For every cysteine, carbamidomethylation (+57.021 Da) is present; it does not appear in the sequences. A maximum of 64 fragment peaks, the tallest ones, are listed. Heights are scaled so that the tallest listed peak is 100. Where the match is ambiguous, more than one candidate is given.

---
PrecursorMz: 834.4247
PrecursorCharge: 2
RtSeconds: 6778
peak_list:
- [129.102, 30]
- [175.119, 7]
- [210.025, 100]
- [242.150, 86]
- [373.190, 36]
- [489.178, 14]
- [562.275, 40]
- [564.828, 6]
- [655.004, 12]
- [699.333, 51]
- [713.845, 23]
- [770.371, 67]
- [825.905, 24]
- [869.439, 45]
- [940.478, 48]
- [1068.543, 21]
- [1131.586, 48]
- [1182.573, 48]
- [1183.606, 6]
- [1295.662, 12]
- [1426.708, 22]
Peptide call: LQMLNQAVAHGAQMR (confidence 99%)
Formula: C69H118N24O20S2
Backbone bonds with an ion: 10 of 14
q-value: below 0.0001
Assigned peaks: [(175.119, "y1"), (242.150, "b2"), (373.190, "b3"), (562.275, "y5"), (699.333, "y6"), (770.371, "y7"), (825.905, "prec-NH3++"), (869.439, "y8"), (940.478, "y9"), (1068.543, "y10"), (1182.573, "y11"), (1295.662, "y12"), (1426.708, "y13")]

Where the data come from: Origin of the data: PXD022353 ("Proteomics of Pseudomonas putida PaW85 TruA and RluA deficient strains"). Sample source (organism): Pseudomonas putida KT2440. Sample details: strain: PaW85 (KT2440 isogenic); material: whole cells; genotype: wild type; medium: M9 glucose + casamino acids; time: mid-log phase. Proteolytic enzyme: trypsin. What were the spectra measured on? LTQ Orbitrap XL.